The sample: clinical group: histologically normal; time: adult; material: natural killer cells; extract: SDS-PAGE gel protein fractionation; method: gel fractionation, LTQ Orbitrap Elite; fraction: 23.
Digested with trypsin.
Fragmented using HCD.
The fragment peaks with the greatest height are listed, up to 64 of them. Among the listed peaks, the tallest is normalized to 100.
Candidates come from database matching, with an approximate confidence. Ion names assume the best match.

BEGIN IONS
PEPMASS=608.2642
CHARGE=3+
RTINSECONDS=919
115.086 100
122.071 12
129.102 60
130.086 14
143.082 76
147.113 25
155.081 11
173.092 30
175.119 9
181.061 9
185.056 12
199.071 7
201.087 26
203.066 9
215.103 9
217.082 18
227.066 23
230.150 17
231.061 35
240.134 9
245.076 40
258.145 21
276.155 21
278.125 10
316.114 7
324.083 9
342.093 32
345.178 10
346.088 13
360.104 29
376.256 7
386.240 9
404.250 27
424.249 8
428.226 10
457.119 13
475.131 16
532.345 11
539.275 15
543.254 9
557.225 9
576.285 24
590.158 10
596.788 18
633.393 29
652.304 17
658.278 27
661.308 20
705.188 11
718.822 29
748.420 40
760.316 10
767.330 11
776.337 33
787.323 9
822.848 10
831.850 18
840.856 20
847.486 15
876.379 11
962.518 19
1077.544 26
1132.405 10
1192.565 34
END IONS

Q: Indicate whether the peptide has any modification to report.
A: Yes, the peptide is modified: deamidation on Q15.

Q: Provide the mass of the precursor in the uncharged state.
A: Neutral mass = 3 × (m/z − 1.00728) = 1821.771 Da.

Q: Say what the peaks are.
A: 147.113 [y1]; 276.155 [y2]; 404.250 [y3]; 532.345 [y4]; 633.393 [y5]; 748.420 [y6]; 847.486 [y7]; 424.249 [y7(2+)]; 962.518 [y8]; 1077.544 [y9]; 539.275 [y9(2+)]; 1192.565 [y10]; 596.788 [y10(2+)]; 661.308 [y11(2+)]; 718.822 [y12(2+)]; 776.337 [y13(2+)]; 840.856 [y14(2+)]; 876.379 [y15(2+)]; 143.082 [b2]; 129.102 [y1-H2O]; 130.086 [y1-NH3]; 258.145 [y2-H2O]; 386.240 [y3-H2O]; 652.304 [y11-H2O(2+)]; 767.330 [y13-H2O(2+)]; 831.850 [y14-H2O(2+)]; 115.086 [a2]; 173.092 [int(AE-CO)]; 199.071 [int(DT-H2O)]; 201.087 [int(AE)]; 203.066 [int(DD-CO)]; 215.103 [int(DV)]; 217.082 [int(DT)]; 227.066 [int(ED-H2O)]; 230.150 [int(TK)]; 231.061 [int(DD)]; 245.076 [int(ED)]; 316.114 [int(AED)]; 342.093 [int(EDD-H2O)]; 345.178 [int(DTK)]; 346.088 [int(DDD)]; 360.104 [int(EDD)]; 475.131 [int(DDED)]

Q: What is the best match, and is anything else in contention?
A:
- AAEDDEDDDVDTKKQ(deam)K: 0.99

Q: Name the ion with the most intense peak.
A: You are looking at a2 at m/z 115.086, which corresponds to the first 2 residues (AA), charge 1+, minus CO.

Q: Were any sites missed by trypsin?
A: 2 found, after K13 and K14.

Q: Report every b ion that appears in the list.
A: b2.

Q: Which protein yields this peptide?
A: Prothymosin alpha (PTMA, P06454), residues 91 to 106.